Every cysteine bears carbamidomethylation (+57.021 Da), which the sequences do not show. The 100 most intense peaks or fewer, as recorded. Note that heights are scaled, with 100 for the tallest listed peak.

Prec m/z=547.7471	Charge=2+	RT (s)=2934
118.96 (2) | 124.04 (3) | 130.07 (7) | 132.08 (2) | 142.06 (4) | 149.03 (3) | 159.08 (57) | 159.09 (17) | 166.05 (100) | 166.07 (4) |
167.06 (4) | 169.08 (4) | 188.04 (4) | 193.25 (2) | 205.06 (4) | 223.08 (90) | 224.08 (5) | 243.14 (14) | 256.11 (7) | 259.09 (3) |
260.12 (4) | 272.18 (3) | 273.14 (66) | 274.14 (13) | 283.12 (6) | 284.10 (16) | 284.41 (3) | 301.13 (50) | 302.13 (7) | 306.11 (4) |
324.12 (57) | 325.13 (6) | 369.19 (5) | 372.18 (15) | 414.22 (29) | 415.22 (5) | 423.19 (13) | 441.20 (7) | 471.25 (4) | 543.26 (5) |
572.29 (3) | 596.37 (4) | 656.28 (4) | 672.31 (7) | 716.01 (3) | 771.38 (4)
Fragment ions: 166.05 = y1+, 223.08 = y2+, 324.12 = y3+, 423.19 = y4+, 301.13 = b2+, 414.22 = b3+, 543.26 = b4+, 672.31 = b5+, 159.08 = y2-CH4SO+, 205.06 = y2-H2O+, 260.12 = y3-CH4SO+, 306.11 = y3-H2O+, 283.12 = b2-H2O+, 284.10 = b2-NH3+, 273.14 = a2+, 243.14 = internal IE, 259.09 = internal EE, 372.18 = internal IEE, 471.25 = internal IEEV, 159.09 = imm. W, 167.06 = y1+ isotope, 224.08 = y2+ isotope, 274.14 = a2+ isotope, 302.13 = b2+ isotope, 325.13 = y3+ isotope, 415.22 = b3+ isotope
Top hit: NWIEEVTGM[+15.9949]
Probability: 99%
Next best: none found
Modifications: oxidation on M9
Precursor error: +4.2 ppm
Explained intensity: 89%
Bond coverage: 7 of 8
Taxon: Homo sapiens
Observed mass: 1093.480 Da

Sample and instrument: Sample organism: Homo sapiens. Fragmentation was done with HCD.